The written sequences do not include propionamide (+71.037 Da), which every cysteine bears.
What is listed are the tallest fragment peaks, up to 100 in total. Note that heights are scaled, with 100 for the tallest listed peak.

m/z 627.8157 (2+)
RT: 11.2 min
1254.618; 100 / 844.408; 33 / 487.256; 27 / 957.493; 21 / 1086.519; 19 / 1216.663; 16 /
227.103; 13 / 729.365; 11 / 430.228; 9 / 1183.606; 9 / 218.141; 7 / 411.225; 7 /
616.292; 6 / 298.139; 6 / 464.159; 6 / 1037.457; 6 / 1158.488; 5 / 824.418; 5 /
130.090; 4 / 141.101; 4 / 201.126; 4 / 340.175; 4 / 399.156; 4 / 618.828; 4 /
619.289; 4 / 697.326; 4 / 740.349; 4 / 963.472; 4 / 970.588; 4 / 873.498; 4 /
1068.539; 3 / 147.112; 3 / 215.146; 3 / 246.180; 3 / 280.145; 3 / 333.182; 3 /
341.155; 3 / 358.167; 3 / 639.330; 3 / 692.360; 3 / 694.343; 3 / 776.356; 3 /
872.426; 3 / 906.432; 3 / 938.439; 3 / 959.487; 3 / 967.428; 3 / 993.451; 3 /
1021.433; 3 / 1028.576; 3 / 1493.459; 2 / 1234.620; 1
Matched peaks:
141.101 → a2
147.112 → y1
201.126 → y2-NH3
227.103 → internal-PE
298.139 → b3
333.182 → y3
411.225 → b4
430.228 → y4
487.256 → y5
616.292 → y6
619.289 → precursor-NH3++
639.330 → b6
729.365 → y7
844.408 → y8
957.493 → y9
1068.539 → y10-H2O
1086.519 → y10
1183.606 → y11
1254.618 → precursor
ID: APEIDIEGPDAK, 99%
Modifications: none | Calculated mass: 1253.6139 Da | Mass error: +2.3 ppm | Explained intensity: 68% | From protein: PDZ domain-containing protein (A0A8P4KK15) | Protein's organism: Dicentrarchus labrax | Measured neutral mass: 1253.617 Da | Order not fixed by the main ion series: D10-A11

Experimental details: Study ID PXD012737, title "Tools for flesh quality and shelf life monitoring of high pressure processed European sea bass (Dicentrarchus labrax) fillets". organism=Dicentrarchus labrax. Myofibrillar (Tris/DTT/SDS) or sarcoplasmic (Tris) muscle extracts, acrylamide alkylation, short-GeLC in-gel trypsin digestion, C18 cleanup; nanoLC ChromXP C18 45 min gradient, TripleTOF 5600, IDA library of pooled mixture then SWATH per pool. Sample details: run type: pooled QC. Peptides were produced with trypsin as the protease. Analysis was carried out on TripleTOF 5600.